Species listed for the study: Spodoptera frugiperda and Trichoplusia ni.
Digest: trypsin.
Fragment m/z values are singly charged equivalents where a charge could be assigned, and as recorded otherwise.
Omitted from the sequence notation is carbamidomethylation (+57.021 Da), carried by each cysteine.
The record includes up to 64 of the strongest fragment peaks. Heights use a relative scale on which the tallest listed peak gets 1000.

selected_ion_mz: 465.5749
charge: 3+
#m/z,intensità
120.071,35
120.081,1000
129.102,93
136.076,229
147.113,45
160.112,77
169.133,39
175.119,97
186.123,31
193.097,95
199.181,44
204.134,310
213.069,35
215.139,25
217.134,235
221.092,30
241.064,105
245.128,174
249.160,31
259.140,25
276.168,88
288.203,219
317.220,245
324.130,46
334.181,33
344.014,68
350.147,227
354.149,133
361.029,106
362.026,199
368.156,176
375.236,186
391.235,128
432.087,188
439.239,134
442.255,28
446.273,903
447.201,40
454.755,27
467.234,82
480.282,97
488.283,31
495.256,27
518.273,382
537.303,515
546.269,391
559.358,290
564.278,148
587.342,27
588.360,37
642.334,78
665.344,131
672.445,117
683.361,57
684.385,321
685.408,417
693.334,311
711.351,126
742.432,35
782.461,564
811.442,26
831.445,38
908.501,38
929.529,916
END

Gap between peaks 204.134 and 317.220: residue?
The match is leucine or isoleucine (L/I): gap 113.086, residue mass 113.084.

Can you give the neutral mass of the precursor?
(m/z − 1.00728) × 3 = 1393.703 Da.

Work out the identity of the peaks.
y1+ +K = 147.11, y2+ +G = 204.13, y3+ +L = 317.22, y4+ +Y = 480.28, y5+ +G = 537.30, y7+ +FF = 831.45, b3+ +ETH = 368.16, b5+ +PV = 564.28, b6+ +F = 711.35, y1-H2O+ = 129.10, y2-H2O+ = 186.12, y6-NH3++ = 334.18, b3-H2O+ = 350.15, b4-H2O+ = 447.20, b5-H2O+ = 546.27, b6-H2O+ = 693.33, F immonium = 120.08, Y immonium = 136.08

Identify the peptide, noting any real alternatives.
ETHPVFFGYLGK 0.99

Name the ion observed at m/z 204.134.
Assignment for m/z 204.134: y2+, i.e. the last 2 residues (GK), charge 1+.

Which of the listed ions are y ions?
y1, y2, y3, y4, y5 and y7.

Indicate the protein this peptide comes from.
Protein disulfide-isomerase TMX3 (LOC113501532, A0A7E5WEC3, Trichoplusia ni), residues 141 to 152.

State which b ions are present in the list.
b3, b5 and b6.